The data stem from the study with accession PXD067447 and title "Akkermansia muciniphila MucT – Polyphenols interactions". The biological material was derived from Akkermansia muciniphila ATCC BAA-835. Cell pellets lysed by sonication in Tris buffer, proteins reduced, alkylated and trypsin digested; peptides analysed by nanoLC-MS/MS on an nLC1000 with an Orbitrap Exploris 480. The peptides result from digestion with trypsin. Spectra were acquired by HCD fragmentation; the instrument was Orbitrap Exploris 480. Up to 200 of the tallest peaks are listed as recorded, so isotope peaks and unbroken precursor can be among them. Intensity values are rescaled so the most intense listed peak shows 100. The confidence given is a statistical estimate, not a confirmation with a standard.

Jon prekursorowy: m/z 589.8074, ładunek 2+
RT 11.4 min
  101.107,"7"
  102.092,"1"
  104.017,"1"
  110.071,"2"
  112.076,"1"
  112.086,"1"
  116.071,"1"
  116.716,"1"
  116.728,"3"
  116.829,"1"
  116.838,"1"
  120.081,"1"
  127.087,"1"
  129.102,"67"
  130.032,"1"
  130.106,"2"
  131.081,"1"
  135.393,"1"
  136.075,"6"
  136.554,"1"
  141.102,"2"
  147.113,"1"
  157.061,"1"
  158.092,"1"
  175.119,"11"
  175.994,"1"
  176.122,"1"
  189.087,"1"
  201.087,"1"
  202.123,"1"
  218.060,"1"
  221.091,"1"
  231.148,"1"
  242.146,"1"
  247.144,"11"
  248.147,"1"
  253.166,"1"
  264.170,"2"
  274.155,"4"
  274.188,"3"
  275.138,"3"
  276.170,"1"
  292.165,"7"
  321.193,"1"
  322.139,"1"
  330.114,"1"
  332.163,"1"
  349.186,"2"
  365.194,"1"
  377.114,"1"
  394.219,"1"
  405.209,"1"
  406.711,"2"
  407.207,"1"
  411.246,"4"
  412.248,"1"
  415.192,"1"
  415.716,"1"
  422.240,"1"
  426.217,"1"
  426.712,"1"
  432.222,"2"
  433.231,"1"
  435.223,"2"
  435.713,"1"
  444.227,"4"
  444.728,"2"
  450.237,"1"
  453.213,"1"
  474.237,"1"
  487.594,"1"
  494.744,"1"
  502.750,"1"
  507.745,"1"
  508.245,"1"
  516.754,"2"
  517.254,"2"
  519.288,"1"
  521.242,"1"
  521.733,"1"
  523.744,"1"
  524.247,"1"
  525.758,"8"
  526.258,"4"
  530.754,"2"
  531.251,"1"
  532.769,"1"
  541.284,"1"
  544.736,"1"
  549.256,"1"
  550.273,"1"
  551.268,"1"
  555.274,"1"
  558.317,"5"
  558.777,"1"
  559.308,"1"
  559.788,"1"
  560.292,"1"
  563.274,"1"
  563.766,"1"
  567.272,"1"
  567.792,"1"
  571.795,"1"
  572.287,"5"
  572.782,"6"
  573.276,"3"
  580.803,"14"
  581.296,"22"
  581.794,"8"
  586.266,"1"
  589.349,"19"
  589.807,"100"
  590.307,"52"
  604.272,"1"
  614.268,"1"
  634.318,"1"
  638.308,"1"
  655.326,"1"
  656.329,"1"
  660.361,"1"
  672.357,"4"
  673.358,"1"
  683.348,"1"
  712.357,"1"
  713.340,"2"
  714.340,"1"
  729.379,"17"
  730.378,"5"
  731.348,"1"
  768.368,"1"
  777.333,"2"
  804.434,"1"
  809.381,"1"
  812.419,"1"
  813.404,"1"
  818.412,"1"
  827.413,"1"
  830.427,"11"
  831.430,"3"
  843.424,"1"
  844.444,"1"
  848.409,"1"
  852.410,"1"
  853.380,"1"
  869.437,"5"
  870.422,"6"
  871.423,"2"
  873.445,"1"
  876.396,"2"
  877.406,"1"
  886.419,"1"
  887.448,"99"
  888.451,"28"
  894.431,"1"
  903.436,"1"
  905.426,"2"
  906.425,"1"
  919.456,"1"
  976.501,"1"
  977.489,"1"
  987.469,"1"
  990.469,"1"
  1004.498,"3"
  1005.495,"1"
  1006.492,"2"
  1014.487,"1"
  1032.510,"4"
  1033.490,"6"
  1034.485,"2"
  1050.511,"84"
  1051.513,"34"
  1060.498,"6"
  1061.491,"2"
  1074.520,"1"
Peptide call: KYGTGNFHVR (very strong)
Mods: none; Formula: C53H79N17O14; Calculated monoisotopic mass: 1177.5992 Da; Matched intensity: 76%; Bond coverage: 9 of 9; Source protein: Sulfatase (Amuc_1755, B2UML7); Protein positions: 232-241; Taxon: Akkermansia muciniphila; Stretches of unproven order: none
Interpreted peaks:
ion	m/z
a1	101.107
imm(H)	110.071
imm(R-NH3)	112.086
imm(F)	120.081
imm(Y)	136.075
y1-NH3	158.092
y1	175.119
y1 iso1	176.122
internal YG	221.091
a2	264.170
b2-H2O	274.155
y2	274.188
b2-NH3	275.138
b2	292.165
a3	321.193
internal YGT	322.139
b3-NH3	332.163
b3	349.186
y6^2	365.194
y3-NH3	394.219
y7-H2O^2	406.711
y7-NH3^2	407.207
y3	411.246
y3 iso1	412.248
y7^2	415.716
a4	422.240
b4-H2O	432.222
y8-H2O^2	435.223
y8-NH3^2	435.713
y8^2	444.227
y8^2 iso1	444.728
b4	450.237
b8^2	453.213
b9^2	502.750
y9-H2O^2	516.754
y9-H2O^2 iso1	517.254
y9^2	525.758
y9^2 iso1	526.258
y4-NH3	541.284
y4	558.317
precursor-H2O^2	580.803
precursor-NH3^2	581.296
precursor-NH3^2 iso1	581.794
precursor^2	589.807
precursor^2 iso1	590.307
b6-NH3	604.272
y5-NH3	655.326
y5-NH3 iso1	656.329
y5	672.357
y5 iso1	673.358
y6-NH3	712.357
y6	729.379
y6 iso1	730.378
b7	768.368
y7-H2O	812.419
y7-NH3	813.404
y7	830.427
y7 iso1	831.430
y8-H2O	869.437
y8-NH3	870.422
y8-NH3 iso1	871.423
y8	887.448
y8 iso1	888.451
b8	905.426
b8 iso1	906.425
a9	976.501
b9-NH3	987.469
b9	1004.498
b9 iso1	1005.495
y9-NH3	1033.490
y9-NH3 iso1	1034.485
y9	1050.511
y9 iso1	1051.513